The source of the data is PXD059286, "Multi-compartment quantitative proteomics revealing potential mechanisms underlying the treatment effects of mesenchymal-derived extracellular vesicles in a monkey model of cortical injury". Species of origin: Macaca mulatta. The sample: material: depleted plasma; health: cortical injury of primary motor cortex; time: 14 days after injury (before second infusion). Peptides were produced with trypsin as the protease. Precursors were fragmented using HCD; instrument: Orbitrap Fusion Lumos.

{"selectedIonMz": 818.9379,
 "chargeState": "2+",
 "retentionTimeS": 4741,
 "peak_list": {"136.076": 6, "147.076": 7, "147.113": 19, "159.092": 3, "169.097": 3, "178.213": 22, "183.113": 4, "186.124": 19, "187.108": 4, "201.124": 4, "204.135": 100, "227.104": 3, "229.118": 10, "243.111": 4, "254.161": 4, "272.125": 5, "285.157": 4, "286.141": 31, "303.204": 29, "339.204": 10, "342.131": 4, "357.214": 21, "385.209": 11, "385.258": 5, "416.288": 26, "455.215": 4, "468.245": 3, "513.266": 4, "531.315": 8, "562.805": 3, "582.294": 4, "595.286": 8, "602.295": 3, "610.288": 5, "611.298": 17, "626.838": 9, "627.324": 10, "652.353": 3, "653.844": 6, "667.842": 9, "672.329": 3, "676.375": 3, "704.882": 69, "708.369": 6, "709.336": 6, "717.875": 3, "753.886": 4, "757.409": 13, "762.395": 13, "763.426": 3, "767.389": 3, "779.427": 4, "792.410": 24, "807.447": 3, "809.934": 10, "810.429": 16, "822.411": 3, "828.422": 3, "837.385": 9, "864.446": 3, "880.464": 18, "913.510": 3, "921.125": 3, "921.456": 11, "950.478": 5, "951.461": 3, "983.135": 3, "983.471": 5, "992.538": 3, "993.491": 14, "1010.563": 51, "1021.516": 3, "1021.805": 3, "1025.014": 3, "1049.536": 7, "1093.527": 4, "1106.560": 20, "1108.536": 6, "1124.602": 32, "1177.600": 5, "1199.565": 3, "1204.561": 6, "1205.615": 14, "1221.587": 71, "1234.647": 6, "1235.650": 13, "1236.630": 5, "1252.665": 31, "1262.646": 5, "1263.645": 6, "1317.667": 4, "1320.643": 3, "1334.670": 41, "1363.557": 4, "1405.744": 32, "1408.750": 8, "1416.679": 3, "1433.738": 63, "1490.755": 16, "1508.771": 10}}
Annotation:
y_1	147.113
y_2	204.135
y_3	303.204
y_4	416.288
y_5	531.315
y_7	757.409
y_8	913.510
y_9	1010.563
y_10	1124.602
y_10++	562.805
y_11	1252.665
y_11++	626.838
y_12++	676.375
y_13	1408.750
y_13++	704.882
y_14++	762.395
b_2	229.118
b_3	286.141
b_4	385.209
b_5	513.266
b_8	880.464
b_10	1106.560
b_11	1221.587
b_11++	611.298
b_12	1334.670
b_12++	667.842
b_13	1433.738
b_14	1490.755
y_2-H2O	186.124
y_2-NH3	187.108
y_11-H2O	1234.647
y_11-NH3	1235.650
y_14-NH3++	753.886
b_6-NH3	610.288
b_11-NH3	1204.561
b_11-H2O++	602.295
b_13-H2O++	708.369
a_2	201.124
a_4	357.214
a_13	1405.744
prec-H2O++	809.934
prec-NH3++	810.429
int(PE)	227.104
int(QN)	243.111
int(PR)	254.161
int(DGV)	272.125
int(GVQ)	285.157
int(PED)	342.131
int(PEDL)	455.215
int(PRPED)	595.286
Proposed peptide: LDGVQNPRPEDLVGK
Chance of being right: 99%
Chemical formula: C70H117N21O24 | Theoretical neutral mass: 1635.8580 Da | Mass error: +2.0 ppm | Cleavages seen: 13 of 14 | Cleavage: one end was not made by the enzyme | Residues whose order the peaks leave open: P9-E10